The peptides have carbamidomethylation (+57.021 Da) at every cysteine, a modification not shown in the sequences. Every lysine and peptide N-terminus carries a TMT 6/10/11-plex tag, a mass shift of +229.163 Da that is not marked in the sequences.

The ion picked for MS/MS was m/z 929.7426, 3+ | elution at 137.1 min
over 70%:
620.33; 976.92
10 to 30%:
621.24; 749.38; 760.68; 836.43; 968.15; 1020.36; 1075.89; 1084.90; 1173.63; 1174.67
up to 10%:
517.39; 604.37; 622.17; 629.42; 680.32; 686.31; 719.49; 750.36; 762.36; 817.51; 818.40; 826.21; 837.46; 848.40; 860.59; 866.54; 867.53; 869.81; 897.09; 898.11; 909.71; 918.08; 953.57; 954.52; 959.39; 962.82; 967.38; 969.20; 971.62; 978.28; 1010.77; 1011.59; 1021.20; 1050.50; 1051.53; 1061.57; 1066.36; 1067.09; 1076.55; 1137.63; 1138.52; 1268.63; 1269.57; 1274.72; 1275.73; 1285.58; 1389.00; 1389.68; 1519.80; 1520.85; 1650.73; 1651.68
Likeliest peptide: TSVSDFSGYTNMMSDVSEPCSTR (confidence 0.99)
PTMs: only the fixed ones
Intensity explained: 76%
Precursor neutral mass: 2786.206 Da
Ion assignments:
620.33 y5
749.38 y6
836.43 y7
1050.50 y9
1137.63 y10
1268.63 y11
517.39 b3
604.37 b4
719.49 b5
866.54 b6
953.57 b7
1173.63 b9
1274.72 b10
1519.80 b12
760.68 b12^2+
1650.73 b13
826.21 b13^2+
976.92 b16^2+
1020.36 b17^2+
1084.90 b18^2+
860.59 b14-18^2+
1075.89 b18-18^2+ or b18-17^2+
621.24 y5 isotope
750.36 y6 isotope
837.46 y7 isotope
867.53 b6 isotope
954.52 b7 isotope
1051.53 y9 isotope
1269.57 y11 isotope
1275.73 b10 isotope

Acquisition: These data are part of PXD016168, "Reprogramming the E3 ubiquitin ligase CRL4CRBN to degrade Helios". Sample organism: Homo sapiens. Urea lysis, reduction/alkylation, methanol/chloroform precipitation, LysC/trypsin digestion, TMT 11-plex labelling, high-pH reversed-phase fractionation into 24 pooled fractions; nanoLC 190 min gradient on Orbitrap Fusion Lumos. Recorded for this sample: run type: fraction series; strain: Jurkat; material: cells; health: T-cell acute lymphoblastic leukemia cell line; time: 4 hours; tmt channels: vehicle (DMSO) x3, ALV1 1 µM, ALV2 1 µM; fraction: 16. Proteolytic enzyme: trypsin. The instrument in this experiment was Orbitrap Fusion Lumos; ions were fragmented by CID. Expect fragment mass errors of up to 0.5 m/z.